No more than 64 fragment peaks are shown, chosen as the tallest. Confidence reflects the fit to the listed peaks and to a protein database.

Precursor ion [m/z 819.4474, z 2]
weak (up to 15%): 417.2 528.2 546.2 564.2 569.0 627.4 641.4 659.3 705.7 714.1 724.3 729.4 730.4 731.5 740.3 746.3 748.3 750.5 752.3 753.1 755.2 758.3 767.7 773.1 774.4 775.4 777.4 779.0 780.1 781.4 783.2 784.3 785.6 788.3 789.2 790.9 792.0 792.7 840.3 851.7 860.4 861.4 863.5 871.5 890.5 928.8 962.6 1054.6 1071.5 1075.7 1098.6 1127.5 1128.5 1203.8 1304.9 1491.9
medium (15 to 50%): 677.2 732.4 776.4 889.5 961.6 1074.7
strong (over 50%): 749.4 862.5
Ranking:
- N(deam)FATEIVLPSAFSIK (confidence 98%)
Modifications: deamidation on N1
Neutral mass: 1636.880 Da
Peak labels:
  749.4 y7
  862.5 y8
  961.6 y9
  889.5 b8
  776.4 b7
  732.4 y7-NH3
  677.2 b6
  1074.7 y10
  750.5 y7 isotope
  659.3 b6-H2O
  871.5 b8-H2O
  1203.8 y11
  546.2 b5-H2O
  758.3 b7-H2O
  890.5 b8 isotope
  962.6 y9 isotope
  863.5 y8 isotope
  564.2 b5
  1304.9 y12
  777.4 b7 isotope
  1075.7 y10 isotope
  1127.5 b11-NH3
  417.2 b4-H2O

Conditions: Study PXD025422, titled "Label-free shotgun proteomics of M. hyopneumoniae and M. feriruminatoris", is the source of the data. The study covers Mesomycoplasma hyopneumoniae 232 and Mycoplasma feriruminatoris. The sample: strain: 232; material: cells; medium: Hayflick medium without glucose with 0.5% sodium pyruvate; time: 48 h growth. Proteins were digested with trypsin. Run on LTQ Orbitrap Velos, fragmented with CID. Fragments were measured at unit resolution, so match them within 0.5 m/z.